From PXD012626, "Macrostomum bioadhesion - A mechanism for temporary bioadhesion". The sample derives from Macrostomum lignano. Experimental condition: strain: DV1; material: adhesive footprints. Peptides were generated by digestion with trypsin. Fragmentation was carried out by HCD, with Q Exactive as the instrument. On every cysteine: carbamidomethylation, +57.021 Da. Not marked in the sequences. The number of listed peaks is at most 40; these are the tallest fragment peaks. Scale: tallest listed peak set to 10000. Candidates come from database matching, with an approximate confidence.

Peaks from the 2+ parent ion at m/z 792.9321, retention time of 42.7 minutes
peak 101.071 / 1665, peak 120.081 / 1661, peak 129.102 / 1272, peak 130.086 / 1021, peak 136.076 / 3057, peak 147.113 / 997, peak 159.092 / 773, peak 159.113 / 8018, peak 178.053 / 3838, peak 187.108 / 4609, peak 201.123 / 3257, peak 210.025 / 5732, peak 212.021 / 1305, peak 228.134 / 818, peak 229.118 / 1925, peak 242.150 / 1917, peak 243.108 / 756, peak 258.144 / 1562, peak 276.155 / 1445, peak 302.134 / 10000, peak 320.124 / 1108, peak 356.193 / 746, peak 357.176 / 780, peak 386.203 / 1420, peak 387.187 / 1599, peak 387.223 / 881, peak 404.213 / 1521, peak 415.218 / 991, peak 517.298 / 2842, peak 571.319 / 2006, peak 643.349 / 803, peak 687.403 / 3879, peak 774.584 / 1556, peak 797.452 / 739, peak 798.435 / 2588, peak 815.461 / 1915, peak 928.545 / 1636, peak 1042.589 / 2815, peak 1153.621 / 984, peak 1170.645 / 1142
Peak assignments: 147.11 y1+ +K | 276.16 y2+ +E | 404.21 y3+ +Q | 517.30 y4+ +L | 687.40 y6+ +GL | 815.46 y7+ +Q | 928.55 y8+ +L | 1042.59 y9+ +N | 1170.65 y10+ +Q | 187.11 b2+ +SV | 302.13 b3+ +D | 415.22 b4+ +L | 129.10 y1-H2O+ | 130.09 y1-NH3+ | 258.14 y2-H2O+ | 386.20 y3-H2O+ | 387.19 y3-NH3+ | 797.45 y7-H2O+ | 798.44 y7-NH3+ | 1153.62 y10-NH3+ | 159.11 a2+ | 387.22 a4+ | 201.12 int. DL-CO | 228.13 int. NL | 229.12 int. DL | 242.15 int. LQ | 243.11 int. QN | 356.19 int. LQN | 357.18 int. DLQ | 101.07 imm Q
Sequence: SVDLQNLQGLLQEK
Confidence: very high
Modifications: none
Intensity explained: 75%
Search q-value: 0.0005
Neutral mass: 1583.850 Da
Stretches of unproven order: S1-V2, G9-L10